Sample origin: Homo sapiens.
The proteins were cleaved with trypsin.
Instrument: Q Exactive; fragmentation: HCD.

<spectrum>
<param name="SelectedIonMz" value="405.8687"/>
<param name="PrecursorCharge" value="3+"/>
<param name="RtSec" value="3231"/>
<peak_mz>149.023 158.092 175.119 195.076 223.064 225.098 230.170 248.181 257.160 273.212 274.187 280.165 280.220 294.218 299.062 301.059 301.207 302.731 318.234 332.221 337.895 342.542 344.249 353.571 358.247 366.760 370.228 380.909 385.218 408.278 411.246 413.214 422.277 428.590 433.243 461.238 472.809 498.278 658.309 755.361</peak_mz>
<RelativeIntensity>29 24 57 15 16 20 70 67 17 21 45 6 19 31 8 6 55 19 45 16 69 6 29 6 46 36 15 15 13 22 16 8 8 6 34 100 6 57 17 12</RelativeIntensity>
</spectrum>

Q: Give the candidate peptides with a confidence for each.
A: [TMT6plex]-AC[Carbamidomethyl]PC[Carbamidomethyl]SHVR (0.99)

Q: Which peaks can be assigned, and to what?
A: 158.09 y1-NH3; 175.12 y1; 225.10 int(SH); 230.17 whole tag; 257.16 y2-NH3; 273.21 a1; 274.19 y2; 301.21 b1; 411.25 y3; 433.24 a2; 461.24 b2; 498.28 y4; 658.31 y5; 755.36 y6